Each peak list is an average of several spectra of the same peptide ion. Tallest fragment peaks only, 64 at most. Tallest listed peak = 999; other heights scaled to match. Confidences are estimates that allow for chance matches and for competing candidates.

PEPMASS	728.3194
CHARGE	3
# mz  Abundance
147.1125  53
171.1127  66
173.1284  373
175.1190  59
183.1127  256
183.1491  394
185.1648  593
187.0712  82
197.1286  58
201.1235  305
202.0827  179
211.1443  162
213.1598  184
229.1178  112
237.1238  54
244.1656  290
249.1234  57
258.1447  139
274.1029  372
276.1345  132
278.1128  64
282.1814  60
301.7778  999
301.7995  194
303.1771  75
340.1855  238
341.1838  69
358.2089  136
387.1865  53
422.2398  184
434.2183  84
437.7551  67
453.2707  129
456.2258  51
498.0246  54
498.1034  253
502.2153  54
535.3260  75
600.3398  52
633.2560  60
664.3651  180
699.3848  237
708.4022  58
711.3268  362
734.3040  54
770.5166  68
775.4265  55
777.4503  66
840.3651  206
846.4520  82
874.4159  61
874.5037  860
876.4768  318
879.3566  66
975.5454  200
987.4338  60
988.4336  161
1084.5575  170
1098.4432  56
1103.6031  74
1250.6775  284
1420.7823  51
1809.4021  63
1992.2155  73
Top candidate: SGEIDMTYNS[Phospho]MPIELFQK - 0.50 or SGEIDMTY[Phospho]NSMPIELFQK - 0.45
Peak identities under the best match: y7 = 874.50, b3 = 274.10, internal PIE = 340.19, y3 = 422.24, y5 = 664.37, y2-NH3 = 258.14, internal PIEL = 453.27, y4 = 535.33, internal PIE M+1 = 341.18, y7++ = 437.76, y6 = 777.45, b8-H2O = 879.36, b6 = 633.26, b5 = 502.22, b7 = 734.30, b4 = 387.19, y1 = 147.11, internal PIELF = 600.34

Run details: The origin of the sample is Escherichia coli. Fragmentation | HCD.